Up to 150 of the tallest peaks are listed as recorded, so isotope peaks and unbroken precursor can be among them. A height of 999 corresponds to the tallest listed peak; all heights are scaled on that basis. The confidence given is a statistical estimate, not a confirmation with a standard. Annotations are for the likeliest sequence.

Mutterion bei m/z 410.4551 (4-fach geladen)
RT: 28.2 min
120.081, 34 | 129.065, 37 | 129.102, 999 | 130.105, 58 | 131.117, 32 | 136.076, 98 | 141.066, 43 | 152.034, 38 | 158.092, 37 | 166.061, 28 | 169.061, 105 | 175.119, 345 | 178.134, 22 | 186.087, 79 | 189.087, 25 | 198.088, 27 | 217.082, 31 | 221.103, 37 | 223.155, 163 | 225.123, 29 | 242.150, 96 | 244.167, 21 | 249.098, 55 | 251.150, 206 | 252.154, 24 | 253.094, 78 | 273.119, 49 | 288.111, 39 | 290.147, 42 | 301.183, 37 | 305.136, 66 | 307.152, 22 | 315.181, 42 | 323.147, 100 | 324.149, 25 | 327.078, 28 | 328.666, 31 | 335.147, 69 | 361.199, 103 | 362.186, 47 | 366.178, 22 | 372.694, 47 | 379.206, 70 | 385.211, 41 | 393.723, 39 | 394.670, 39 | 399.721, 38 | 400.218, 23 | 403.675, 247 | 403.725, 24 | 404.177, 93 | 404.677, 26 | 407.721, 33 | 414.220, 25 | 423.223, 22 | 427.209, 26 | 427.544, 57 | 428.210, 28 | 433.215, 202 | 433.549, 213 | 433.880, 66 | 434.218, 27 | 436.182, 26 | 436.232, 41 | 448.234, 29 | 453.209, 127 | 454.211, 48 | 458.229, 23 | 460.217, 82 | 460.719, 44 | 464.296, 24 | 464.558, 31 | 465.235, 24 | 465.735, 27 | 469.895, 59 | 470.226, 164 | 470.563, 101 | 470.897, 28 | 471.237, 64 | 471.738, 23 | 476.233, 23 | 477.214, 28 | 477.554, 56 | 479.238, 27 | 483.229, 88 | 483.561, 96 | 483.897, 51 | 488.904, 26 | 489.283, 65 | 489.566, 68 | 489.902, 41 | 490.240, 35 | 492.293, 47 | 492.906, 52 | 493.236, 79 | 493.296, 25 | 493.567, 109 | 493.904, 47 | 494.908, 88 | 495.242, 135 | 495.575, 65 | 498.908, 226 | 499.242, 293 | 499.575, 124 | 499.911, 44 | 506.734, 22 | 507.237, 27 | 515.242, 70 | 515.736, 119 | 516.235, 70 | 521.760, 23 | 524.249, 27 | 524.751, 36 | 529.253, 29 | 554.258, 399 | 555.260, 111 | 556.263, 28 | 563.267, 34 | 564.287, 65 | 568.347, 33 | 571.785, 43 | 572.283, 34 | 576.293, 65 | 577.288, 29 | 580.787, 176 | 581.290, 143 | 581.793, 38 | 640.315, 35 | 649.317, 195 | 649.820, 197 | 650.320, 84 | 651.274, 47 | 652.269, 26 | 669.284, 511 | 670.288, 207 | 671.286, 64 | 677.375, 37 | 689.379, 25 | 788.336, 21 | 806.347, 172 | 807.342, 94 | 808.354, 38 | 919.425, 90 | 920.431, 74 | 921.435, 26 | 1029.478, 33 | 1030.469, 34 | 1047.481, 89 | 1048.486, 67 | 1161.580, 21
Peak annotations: 175.119 [y1]; 290.147 [y2]; 453.209 [y3]; 554.258 [y4]; 669.284 [y5]; 335.147 [y5^2+]; 806.347 [y6]; 403.675 [y6^2+]; 919.425 [y7]; 460.217 [y7^2+]; 307.152 [y7^3+]; 1047.481 [y8]; 524.249 [y8^2+]; 580.787 [y9^2+]; 649.317 [y10^2+]; 433.215 [y10^3+]; 494.908 [y12^3+]; 479.238 [b4]; 488.904 [b12^3+]; 158.092 [y1-NH3]; 273.119 [y2-NH3]; 436.182 [y3-NH3]; 651.274 [y5-H2O]; 788.336 [y6-H2O]; 394.670 [y6-H2O^2+]; 1029.478 [y8-H2O]; 1030.469 [y8-NH3]; 515.242 [y8-H2O^2+]; 515.736 [y8-NH3^2+]; 571.785 [y9-H2O^2+]; 640.315 [y10-H2O^2+]; 129.102 [a1]; 186.087 [internal GQ]; 189.087 [internal DT-CO]; 217.082 [internal DT]; 223.155 [internal HL-CO]; 242.150 [internal LQ]; 251.150 [internal HL]; 253.094 [internal HD]; 323.147 [internal GQH]; 366.178 [internal LHD]; 379.206 [internal QHL]; 436.232 [internal GQHL]; 492.293 [internal HLQL]; 136.076 [imm Y]; 130.105 [a1 isotope]; 252.154 [internal HL isotope]; 324.149 [internal GQH isotope]; 404.177 [y6^2+ isotope]; 404.677 [y6^2+ 2nd isotope]; 433.549 [y10^3+ isotope]; 433.880 [y10^3+ 2nd isotope]; 434.218 [y10^3+ 3rd isotope]; 454.211 [y3 isotope]; 460.719 [y7^2+ isotope]; 493.296 [internal HLQL isotope]; 495.242 [y12^3+ isotope]; 495.575 [y12^3+ 2nd isotope]; 516.235 [y8-NH3^2+ isotope]; 555.260 [y4 isotope]; 556.263 [y4 2nd isotope]; 572.283 [y9-H2O^2+ isotope]; 581.290 [y9^2+ isotope]; 581.793 [y9^2+ 2nd isotope]; 649.820 [y10^2+ isotope]; 650.320 [y10^2+ 2nd isotope]; 670.288 [y5 isotope]; 671.286 [y5 2nd isotope]; 920.431 [y7 isotope]; 921.435 [y7 2nd isotope]; 1048.486 [y8 isotope]
Sequence: [+57.0215]-VGQHLQLHDTYDR (confidence 0.65)
Observed mass: 1637.791 Da

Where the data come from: Sampled organism(s): Sus scrofa domesticus. Conditions of this sample: material: decellularized heart extracellular matrix hydrogel. Protein cleavage by trypsin. MS2 spectra: HCD, acquired on Q Exactive HF.